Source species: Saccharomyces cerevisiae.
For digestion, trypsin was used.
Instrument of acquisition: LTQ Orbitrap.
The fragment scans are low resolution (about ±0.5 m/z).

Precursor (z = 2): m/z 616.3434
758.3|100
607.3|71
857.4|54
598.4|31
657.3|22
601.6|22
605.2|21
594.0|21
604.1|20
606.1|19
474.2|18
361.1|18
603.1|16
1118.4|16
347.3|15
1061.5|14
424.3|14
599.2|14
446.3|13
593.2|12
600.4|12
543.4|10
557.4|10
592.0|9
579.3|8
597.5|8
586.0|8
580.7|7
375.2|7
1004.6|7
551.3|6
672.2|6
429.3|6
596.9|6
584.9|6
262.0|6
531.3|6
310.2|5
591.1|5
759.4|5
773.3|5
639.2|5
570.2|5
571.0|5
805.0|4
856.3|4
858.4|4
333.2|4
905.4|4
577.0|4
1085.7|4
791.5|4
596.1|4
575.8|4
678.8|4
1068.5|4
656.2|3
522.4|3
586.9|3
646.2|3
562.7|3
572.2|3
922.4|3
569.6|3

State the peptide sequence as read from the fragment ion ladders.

Neutral precursor mass: 1230.672 Da, from m/z 616.3434 at charge 2+.

y ladder, starting at 19.018 for water plus a proton, read from the C-terminus:
y 543.4: +524.4 = a gap, left open
y 657.3: +113.9 = N
y 758.3: +101.0 = T
y 857.4: +99.1 = V
y 1004.6: +147.2 = F
y 1061.5: +56.9 = G
y 1118.4: +56.9 = G
Gap between the last y ion and the whole peptide (MH+): 113.3 = L/I

b ladder, read from the N-terminal end, beginning with a proton (1.007):
b 375.2: +374.2 = a gap, left open
b 474.2: +99.0 = V

So far the sequence reads LGGFVTN[524.4 Da], with masses in place of the unread parts. Any L could be I.

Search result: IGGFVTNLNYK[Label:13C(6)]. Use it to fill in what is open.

- LNYK[Label:13C(6)]: calculated 524.305, observed 524.4
Whole peptide: calculated 1230.670 Da, measured 1230.672.

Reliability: confident
Assignments:
m/z 543.4: y4
m/z 657.3: y5
m/z 758.3: y6
m/z 857.4: y7
m/z 429.3: y7++
m/z 1004.6: y8
m/z 1061.5: y9
m/z 531.3: y9++
m/z 1118.4: y10
m/z 375.2: b4
m/z 474.2: b5
m/z 672.2: b7-NH3
m/z 446.3: a5
m/z 607.3: parent-H2O++
m/z 759.4: y6 isotope
m/z 858.4: y7 isotope